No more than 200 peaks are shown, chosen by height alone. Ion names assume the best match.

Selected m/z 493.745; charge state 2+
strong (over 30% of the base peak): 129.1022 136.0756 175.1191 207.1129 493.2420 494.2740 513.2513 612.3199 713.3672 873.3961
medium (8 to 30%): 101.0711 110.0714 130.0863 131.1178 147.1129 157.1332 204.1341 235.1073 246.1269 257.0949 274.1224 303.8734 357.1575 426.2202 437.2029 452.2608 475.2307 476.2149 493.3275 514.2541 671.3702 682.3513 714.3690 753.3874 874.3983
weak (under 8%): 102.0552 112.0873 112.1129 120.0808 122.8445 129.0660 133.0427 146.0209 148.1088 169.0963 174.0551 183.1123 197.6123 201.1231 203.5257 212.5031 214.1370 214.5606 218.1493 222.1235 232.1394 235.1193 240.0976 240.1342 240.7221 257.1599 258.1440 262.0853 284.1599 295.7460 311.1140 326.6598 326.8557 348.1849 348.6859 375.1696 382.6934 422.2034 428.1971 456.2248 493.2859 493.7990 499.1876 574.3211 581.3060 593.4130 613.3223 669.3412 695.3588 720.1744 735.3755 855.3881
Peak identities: imm. H 110.07 | imm. R-NH3 112.09 | imm. C(cam) 133.04 | y1 175.12 | internal TV-H2O 183.11 | internal TV 201.12 | y2 232.14 | a2 246.13 | internal C[+57.0215]T 262.09 | b2 274.12 | y7-H2O++ 348.18 | b3-H2O 357.16 | b3 375.17 | y4 426.22 | y8-H2O++ 428.20 | y8++ 437.20 | b4-H2O 456.22 | y5 513.25 | y5 iso1 514.25 | y6 612.32 | y6 iso1 613.32 | y7-H2O 695.36 | y7 713.37 | y7 iso1 714.37 | y8-H2O 855.39 | y8 873.40 | y8 iso1 874.40
Call: IC[+57.0215]TVSGHGR
Confidence in the match: 0.99
Elemental formula: C39H67N15O13S; Intensity explained: 42%; Organism: Homo sapiens; Neutral mass: 985.475 Da; Order not shown by the fragments: G6-H7

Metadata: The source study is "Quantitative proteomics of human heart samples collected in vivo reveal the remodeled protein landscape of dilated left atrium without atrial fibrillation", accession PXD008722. The sample was obtained from Homo sapiens. Conditions of this sample: material: right atrium biopsy; clinical group: mitral valve regurgitation; fraction: 6. The digest was prepared with trypsin. Spectra from Q Exactive, fragmentation method HCD.